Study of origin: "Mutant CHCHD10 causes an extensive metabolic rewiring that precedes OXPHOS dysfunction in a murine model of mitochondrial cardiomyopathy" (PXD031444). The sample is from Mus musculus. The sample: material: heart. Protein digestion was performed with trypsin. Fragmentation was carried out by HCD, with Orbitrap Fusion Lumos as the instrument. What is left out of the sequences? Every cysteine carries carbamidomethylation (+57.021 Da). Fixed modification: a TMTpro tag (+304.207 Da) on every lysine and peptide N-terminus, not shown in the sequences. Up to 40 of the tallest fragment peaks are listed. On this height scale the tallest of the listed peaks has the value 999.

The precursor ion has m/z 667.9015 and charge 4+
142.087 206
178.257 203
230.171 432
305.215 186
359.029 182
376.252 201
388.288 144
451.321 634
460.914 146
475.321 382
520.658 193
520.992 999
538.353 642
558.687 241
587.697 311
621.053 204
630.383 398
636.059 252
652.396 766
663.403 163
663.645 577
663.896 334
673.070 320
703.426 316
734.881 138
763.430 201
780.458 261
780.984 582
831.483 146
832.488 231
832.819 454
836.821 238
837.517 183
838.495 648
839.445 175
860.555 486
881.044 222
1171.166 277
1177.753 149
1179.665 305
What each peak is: y1 = 451.321, y2 = 538.353, y3 = 652.396, y4 = 780.458, b5^2 = 780.984, b5^3 = 520.992, b6^3 = 558.687, b7^2 = 881.044, b7^3 = 587.697, b8^3 = 630.383, b9^3 = 673.070, y4-17 = 763.430, precursor-18^4 = 663.403, precursor-17^4 = 663.645, cleaved tag = 305.215, precursor-17^4 iso1 = 663.896
Interpretation: KKEFDISQQNSK (0.99)
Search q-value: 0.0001
From protein: Myosin-6 (Myh6, Q02566)
Location: 1084-1095
Precursor neutral mass: 2667.577 Da